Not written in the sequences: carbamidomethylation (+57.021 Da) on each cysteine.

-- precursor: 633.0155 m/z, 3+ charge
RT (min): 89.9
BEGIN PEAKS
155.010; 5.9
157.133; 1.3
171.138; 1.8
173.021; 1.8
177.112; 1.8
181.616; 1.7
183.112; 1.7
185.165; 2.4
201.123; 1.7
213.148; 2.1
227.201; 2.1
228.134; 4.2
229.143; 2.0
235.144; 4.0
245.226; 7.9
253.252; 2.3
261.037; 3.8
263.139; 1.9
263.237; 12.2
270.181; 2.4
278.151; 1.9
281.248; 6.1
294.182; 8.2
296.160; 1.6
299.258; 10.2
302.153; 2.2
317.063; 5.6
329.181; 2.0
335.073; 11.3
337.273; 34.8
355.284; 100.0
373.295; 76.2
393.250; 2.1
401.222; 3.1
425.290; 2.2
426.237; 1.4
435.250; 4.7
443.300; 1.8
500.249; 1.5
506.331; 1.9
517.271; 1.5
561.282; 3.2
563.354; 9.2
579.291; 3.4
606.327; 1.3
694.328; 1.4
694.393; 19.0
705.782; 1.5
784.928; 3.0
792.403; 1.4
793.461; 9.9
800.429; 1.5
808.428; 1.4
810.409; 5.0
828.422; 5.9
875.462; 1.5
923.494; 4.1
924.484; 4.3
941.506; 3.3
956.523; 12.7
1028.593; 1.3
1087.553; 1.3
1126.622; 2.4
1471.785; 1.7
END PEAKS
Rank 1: LNTPPTFGIYVMGLVFK, 99%
Modified residues: none; Elemental formula: C92H141N19O22S; Monoisotopic mass: 1896.0219 Da; Share of listed intensity explained: 26%; Bond coverage: 12 of 16; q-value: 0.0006; Precursor neutral mass: 1896.025 Da; Order taken from the database: L1-N2, P5-F7, F16-K17
Fragment assignments:
BEGIN PEAKS
155.010; 5.9 = ?
157.133; 1.3 = ?
171.138; 1.8 = ?
173.021; 1.8 = ?
177.112; 1.8 = ?
181.616; 1.7 = ?
183.112; 1.7 = ?
185.165; 2.4 = ?
201.123; 1.7 = ?
213.148; 2.1 = ?
227.201; 2.1 = ?
228.134; 4.2 = b(2)
229.143; 2.0 = ?
235.144; 4.0 = ?
245.226; 7.9 = ?
253.252; 2.3 = ?
261.037; 3.8 = ?
263.139; 1.9 = ?
263.237; 12.2 = ?
270.181; 2.4 = int. GLV
278.151; 1.9 = int. TPP-H2O
281.248; 6.1 = ?
294.182; 8.2 = y(2)
296.160; 1.6 = int. TPP
299.258; 10.2 = ?
302.153; 2.2 = int. MGL
317.063; 5.6 = ?
329.181; 2.0 = b(3)
335.073; 11.3 = ?
337.273; 34.8 = ?
355.284; 100.0 = ?
373.295; 76.2 = ?
393.250; 2.1 = y(3)
401.222; 3.1 = int. VMGL
425.290; 2.2 = ?
426.237; 1.4 = b(4)
435.250; 4.7 = ?
443.300; 1.8 = ?
500.249; 1.5 = int. PPTFG
506.331; 1.9 = y(4)
517.271; 1.5 = ?
561.282; 3.2 = ?
563.354; 9.2 = y(5)
579.291; 3.4 = ?
606.327; 1.3 = b(6)-H2O
694.328; 1.4 = ?
694.393; 19.0 = y(6)
705.782; 1.5 = ?
784.928; 3.0 = y(14)²⁺
792.403; 1.4 = ?
793.461; 9.9 = y(7)
800.429; 1.5 = a(8)
808.428; 1.4 = ?
810.409; 5.0 = b(8)-H2O
828.422; 5.9 = b(8)
875.462; 1.5 = ?
923.494; 4.1 = b(9)-H2O
924.484; 4.3 = b(9)-NH3
941.506; 3.3 = b(9)
956.523; 12.7 = y(8)
1028.593; 1.3 = ?
1087.553; 1.3 = ?
1126.622; 2.4 = y(10)
1471.785; 1.7 = y(13)
END PEAKS

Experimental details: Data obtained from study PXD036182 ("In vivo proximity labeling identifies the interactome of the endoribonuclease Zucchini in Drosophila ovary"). The sample is from Drosophila melanogaster. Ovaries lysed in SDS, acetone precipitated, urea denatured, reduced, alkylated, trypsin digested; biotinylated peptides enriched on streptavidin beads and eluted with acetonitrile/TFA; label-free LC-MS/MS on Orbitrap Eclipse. Conditions of this sample: material: ovary; genotype: transgenic Zucchini-TurboID; treatment: bait: Zucchini-TurboID; extract: streptavidin-enriched biotinylated peptides. Peptides were produced with trypsin as the protease. Acquired on Orbitrap Eclipse with HCD.